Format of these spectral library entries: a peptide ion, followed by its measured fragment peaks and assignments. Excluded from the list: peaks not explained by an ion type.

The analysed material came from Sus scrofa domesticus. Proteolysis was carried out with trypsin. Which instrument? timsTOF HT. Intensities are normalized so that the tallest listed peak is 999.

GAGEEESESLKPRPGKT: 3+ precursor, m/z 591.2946
1643.818 = 999 = y15
1328.720 = 225 = y12
1625.794 = 140 = y15-H2O
548.615 = 133 = y15+++
572.292 = 67 = y16+++
1696.820 = 57 = y16-H2O
783.486 = 42 = y7
1524.752 = 35 = b15
444.170 = 30 = b5
1568.776 = 25 = y14-H2O
328.201 = 23 = y6++
857.935 = 15 = y16++
826.910 = 14 = b16++
600.337 = 14 = y11++
720.382 = 13 = y13-H2O++
1112.650 = 12 = y10
Confidence: 99%

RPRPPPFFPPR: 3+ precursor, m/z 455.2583
1363.764 = 999 = p
604.334 = 73 = y10++
857.470 = 38 = y7
369.226 = 37 = y3
498.278 = 30 = b8++
760.413 = 29 = y6
516.289 = 28 = y4
393.235 = 23 = b3-NH3
831.460 = 21 = b7-NH3
490.283 = 20 = b4-NH3
663.359 = 19 = y5
701.421 = 14 = b6
1093.606 = 14 = y9-NH3
954.517 = 10 = y8
595.823 = 10 = y10-NH3++
Confidence: 99%